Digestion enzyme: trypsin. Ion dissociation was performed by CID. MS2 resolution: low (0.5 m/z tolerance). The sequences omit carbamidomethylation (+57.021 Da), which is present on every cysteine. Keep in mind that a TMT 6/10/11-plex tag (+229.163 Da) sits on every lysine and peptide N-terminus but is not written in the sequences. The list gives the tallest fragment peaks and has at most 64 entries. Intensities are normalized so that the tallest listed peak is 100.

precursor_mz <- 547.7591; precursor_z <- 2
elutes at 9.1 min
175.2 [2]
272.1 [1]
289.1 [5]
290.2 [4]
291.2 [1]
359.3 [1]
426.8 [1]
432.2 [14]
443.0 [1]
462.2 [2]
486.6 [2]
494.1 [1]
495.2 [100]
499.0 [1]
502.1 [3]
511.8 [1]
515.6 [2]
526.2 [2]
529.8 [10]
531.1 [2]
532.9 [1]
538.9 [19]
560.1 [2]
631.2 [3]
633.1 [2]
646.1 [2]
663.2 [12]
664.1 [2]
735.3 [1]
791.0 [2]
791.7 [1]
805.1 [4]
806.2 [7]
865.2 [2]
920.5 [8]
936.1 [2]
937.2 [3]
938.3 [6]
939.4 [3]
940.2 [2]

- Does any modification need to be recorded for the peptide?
  The answer is no.

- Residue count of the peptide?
  Peptide length = 7 residues.

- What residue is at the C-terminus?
  Arginine, i.e. R.

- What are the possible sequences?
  {"SDQACER": "95%"}

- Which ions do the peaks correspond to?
  - 538.9: precursor-H2O++
- 432.2: b2
- 663.2: y5
- 920.5: b6
- 289.1: a1
- 631.2: b4
- 560.1: b3
- 175.2: y1
- 664.1: y5 iso1

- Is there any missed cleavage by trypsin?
  No missed cleavages.

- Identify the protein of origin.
  Presequence protease, mitochondrial (Pitrm1, Q8K411), residues 30 to 36.